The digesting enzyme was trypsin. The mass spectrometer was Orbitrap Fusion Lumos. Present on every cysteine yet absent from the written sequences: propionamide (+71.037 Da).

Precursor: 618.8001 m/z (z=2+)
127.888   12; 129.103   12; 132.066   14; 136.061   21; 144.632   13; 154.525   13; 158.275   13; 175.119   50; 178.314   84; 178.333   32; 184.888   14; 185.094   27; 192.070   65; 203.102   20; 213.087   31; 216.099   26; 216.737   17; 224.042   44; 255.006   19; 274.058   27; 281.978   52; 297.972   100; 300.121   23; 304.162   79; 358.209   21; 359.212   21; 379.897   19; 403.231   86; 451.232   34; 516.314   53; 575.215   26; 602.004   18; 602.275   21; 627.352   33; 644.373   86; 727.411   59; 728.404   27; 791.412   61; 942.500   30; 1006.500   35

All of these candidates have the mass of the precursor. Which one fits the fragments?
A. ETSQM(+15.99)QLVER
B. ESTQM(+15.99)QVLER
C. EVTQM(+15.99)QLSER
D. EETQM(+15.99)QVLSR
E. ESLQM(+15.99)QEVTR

Best fit: A
The counts of b and y ions that match are 7 for A, 5 for B, 2 for C, 1 for D and 1 for E.

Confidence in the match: confident
Peak assignments: 175.119 (y1) | 203.102 (a2) | 213.087 (b2-H2O) | 216.099 (internal-SQ) | 300.121 (b3-H2O) | 304.162 (y2) | 403.231 (y3) | 451.232 (y7-H2O 2+) | 516.314 (y4) | 575.215 (b5-H2O) | 627.352 (y5-NH3) | 644.373 (y5) | 727.411 (y6-CH4SO) | 791.412 (y6) | 942.500 (y8-CH4SO) | 1006.500 (y8)